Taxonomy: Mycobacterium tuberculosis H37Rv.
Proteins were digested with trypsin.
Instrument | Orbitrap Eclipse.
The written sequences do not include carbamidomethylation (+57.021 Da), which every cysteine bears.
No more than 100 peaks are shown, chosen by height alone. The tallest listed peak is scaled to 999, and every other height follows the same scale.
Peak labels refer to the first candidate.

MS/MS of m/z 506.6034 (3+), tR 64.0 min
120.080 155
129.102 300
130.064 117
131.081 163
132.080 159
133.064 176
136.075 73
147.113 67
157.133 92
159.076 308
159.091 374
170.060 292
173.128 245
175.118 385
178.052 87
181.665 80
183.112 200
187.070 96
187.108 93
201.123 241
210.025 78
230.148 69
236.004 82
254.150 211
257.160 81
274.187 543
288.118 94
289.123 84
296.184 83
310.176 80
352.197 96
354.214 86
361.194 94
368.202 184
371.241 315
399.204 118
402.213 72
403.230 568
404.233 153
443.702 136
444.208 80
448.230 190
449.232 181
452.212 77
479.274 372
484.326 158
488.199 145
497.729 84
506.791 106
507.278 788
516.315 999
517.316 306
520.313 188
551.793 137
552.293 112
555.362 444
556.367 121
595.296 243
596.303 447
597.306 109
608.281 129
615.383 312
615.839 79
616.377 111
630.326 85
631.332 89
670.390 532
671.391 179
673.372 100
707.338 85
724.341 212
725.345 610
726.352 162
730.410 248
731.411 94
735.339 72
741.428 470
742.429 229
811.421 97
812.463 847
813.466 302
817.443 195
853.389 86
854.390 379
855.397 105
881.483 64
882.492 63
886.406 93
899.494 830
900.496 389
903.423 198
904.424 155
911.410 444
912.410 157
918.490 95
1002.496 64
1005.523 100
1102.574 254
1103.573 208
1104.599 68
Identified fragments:
159.091 → Imm-W
175.118 → y1
257.160 → y2-NH3
274.187 → y2
399.204 → b3-NH3
403.230 → y3
404.233 → y3 isotope
443.702 → b8-NH3++
444.208 → b8-NH3++ isotope
452.212 → b8++
488.199 → internal PSTSD
516.315 → y4
517.316 → y4 isotope
551.793 → y10++
552.293 → y10++ isotope
615.383 → y5
615.839 → y11++
730.410 → y6
731.411 → y6 isotope
817.443 → y7
903.423 → b8
904.424 → b8 isotope
918.490 → y8
1002.496 → b9
1005.523 → y9
1102.574 → y10
1103.573 → y10 isotope
Putative IDs:
  WTKPSTSDVIEVR (near certain, 99%)
PTMs: none
Calculated mass: 1516.7886 Da
Mass error: -0.1 ppm
Bonds covered: 11 of 12
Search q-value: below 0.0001
Organism: Mycobacterium tuberculosis
Order not fixed by the main ion series: W1-T2
Probable co-eluting peptide: ISAADALPVR [z=2] - b2 201.123, y3 371.241, y4 484.326, y5 555.362, y6 670.390, y7 741.428, y8 812.463, y9 899.494